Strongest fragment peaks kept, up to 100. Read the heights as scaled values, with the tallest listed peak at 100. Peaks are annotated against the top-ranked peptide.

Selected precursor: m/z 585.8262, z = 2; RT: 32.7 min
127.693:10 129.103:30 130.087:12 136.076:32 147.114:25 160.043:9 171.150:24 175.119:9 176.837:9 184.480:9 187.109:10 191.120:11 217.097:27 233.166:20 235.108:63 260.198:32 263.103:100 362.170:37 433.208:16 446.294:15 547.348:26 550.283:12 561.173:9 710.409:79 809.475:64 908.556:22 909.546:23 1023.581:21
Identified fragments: 129.103 -> y1-H2O; 130.087 -> y1-NH3; 136.076 -> Y immonium; 147.114 -> y1; 187.109 -> int. SV; 235.108 -> a2; 260.198 -> y2; 263.103 -> b2; 362.170 -> b3; 446.294 -> y4; 547.348 -> y5; 710.409 -> y6; 809.475 -> y7; 908.556 -> y8; 1023.581 -> y9
Best hit: FDVVYTSVLK [0.99]
Modifications: none | Chemical formula: C56H87N11O16 | Theoretical neutral mass: 1169.6332 Da | Matched intensity: 75% | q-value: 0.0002

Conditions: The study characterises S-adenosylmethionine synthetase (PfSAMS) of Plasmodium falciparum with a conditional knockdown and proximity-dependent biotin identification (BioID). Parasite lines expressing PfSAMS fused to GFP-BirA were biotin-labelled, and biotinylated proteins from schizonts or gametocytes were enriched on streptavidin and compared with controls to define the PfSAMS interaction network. Sample conditions: organism: Plasmodium falciparum; strain: NF54; extract: streptavidin pull-down of biotinylated proteins; method: nanoLC-MS/MS Orbitrap Exploris 480 DDA positive mode. Proteins were subjected to digestion with trypsin. Fragmentation method: HCD.